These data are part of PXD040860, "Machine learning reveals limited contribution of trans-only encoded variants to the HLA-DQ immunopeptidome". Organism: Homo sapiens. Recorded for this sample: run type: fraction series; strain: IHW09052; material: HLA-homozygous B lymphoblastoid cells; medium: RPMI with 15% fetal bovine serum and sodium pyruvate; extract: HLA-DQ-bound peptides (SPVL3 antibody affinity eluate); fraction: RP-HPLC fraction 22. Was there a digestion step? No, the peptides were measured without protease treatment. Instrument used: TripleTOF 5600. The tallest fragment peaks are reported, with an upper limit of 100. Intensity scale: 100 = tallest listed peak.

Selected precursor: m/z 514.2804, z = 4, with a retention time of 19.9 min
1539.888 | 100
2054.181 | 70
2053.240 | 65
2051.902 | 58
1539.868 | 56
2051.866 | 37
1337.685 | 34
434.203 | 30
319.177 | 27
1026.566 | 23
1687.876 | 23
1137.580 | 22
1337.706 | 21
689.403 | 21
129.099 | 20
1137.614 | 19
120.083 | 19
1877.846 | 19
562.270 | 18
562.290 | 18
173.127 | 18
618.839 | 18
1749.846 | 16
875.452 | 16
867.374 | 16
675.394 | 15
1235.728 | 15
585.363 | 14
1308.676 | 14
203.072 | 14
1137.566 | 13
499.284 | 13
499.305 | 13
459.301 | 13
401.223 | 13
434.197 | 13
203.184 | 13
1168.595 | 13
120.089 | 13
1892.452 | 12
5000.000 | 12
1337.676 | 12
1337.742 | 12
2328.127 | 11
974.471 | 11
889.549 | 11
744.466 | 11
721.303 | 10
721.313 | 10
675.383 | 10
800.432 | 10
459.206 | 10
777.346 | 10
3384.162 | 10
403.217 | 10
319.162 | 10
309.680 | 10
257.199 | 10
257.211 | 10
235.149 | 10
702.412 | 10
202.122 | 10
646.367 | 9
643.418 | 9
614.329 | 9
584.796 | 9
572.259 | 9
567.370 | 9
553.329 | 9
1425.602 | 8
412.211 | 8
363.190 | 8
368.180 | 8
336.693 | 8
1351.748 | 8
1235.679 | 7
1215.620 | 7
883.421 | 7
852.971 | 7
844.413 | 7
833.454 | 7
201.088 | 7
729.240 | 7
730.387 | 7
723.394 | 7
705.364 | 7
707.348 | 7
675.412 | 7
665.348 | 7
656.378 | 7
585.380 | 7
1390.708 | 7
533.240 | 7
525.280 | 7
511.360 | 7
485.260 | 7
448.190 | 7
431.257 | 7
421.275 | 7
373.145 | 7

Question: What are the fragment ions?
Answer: imm. F (120.08) | y3 (319.18) | b7-NH3 2+ (401.22) | y4 (434.20) | b4 (499.31) | y5 (562.29) | y11 2+ (618.84) | b5 (646.37) | y6 (675.38) | b7-H2O (800.43) | y8 (875.45) | y10 (1137.58) | b11 (1308.68) | y12 (1337.71) | y13-H2O (1390.71)

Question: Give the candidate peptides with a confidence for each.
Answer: RVKDFATVYVEAIKDSGR (very high)